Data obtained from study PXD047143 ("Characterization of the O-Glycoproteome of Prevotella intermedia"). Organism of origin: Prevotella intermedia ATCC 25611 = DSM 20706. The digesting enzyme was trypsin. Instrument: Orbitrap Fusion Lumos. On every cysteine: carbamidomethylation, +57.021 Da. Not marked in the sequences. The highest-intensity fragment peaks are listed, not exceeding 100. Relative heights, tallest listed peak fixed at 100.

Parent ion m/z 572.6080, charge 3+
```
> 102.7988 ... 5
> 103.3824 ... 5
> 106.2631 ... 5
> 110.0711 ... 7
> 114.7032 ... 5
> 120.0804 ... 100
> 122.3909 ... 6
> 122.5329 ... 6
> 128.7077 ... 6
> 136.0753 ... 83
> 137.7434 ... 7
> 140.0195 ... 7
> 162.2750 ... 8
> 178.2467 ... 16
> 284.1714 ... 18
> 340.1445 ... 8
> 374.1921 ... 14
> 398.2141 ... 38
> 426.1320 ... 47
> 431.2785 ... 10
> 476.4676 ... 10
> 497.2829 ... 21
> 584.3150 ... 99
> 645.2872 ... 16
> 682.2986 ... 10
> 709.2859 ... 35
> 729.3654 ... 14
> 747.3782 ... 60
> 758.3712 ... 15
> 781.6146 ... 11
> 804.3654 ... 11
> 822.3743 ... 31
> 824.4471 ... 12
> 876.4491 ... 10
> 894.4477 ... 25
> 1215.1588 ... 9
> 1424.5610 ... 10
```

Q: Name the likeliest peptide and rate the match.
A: M[Oxidation]PSFTELFYSVGGHK (confidence 0.99)

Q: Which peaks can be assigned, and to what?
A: 110.07 immonium H; 120.08 immonium F; 136.08 immonium Y; 284.17 y2; 374.19 y7(2+); 398.21 y4; 497.28 y5; 584.32 y6; 645.29 b6-64; 709.29 b6; 729.37 y7-18; 747.38 y7; 758.37 b7-64; 804.37 b7-18; 822.37 b7; 894.45 y8

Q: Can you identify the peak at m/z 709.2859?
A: The ion b6 accounts for m/z 709.2859: the first 6 residues (MPSFTE), charge 1+.